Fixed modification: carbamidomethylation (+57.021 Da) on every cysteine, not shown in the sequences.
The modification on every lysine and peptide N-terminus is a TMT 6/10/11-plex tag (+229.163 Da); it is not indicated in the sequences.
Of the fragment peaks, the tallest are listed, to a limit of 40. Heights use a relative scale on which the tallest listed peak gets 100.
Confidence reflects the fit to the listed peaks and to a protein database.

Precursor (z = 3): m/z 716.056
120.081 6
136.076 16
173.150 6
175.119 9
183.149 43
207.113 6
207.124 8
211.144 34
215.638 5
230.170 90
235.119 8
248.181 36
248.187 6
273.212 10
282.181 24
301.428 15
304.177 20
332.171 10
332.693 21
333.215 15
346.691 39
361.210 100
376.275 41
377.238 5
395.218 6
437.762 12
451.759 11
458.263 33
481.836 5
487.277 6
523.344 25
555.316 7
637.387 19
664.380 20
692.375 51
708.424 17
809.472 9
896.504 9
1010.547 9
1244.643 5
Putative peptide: MPPHPLAYNSTANFK
Conf.: 0.99
PTMs: only the fixed ones
Elemental formula: C93[13C]8H154N22[15N]2O25S
Monoisotopic mass: 2145.1447 Da
Backbone bonds with an ion: 14 of 14
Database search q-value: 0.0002
Source protein: Protein shisa-9 (Shisa9, Q9CZN4)
Position in protein: 355-369
Taxon: Mus musculus
Measured neutral mass: 2145.146 Da
Order not shown by the fragments: none
Fragment annotation:
- imm F, 120.08
- imm Y, 136.08
- PL-CO internal, 183.15
- PH-CO internal, 207.12
- PL internal, 211.14
- cleaved tag, 230.17
- PH internal, 235.12
- PLA internal, 282.18
- PPH internal, 332.17
- a1, 333.22
- b4++, 346.69
- b1, 361.21
- y1, 376.28
- b5++, 395.22
- b6++, 451.76
- b2, 458.26
- b7++, 487.28
- y2, 523.34
- b3, 555.32
- y3, 637.39
- a4, 664.38
- b4, 692.38
- y4, 708.42
- y5, 809.47
- y6, 896.50
- y7, 1010.55
- y9, 1244.64

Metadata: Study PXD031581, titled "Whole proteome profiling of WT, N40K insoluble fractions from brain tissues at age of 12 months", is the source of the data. The sample derives from Mus musculus. Peptides were generated by digestion with trypsin. Precursors were fragmented using HCD; instrument: Q Exactive HF.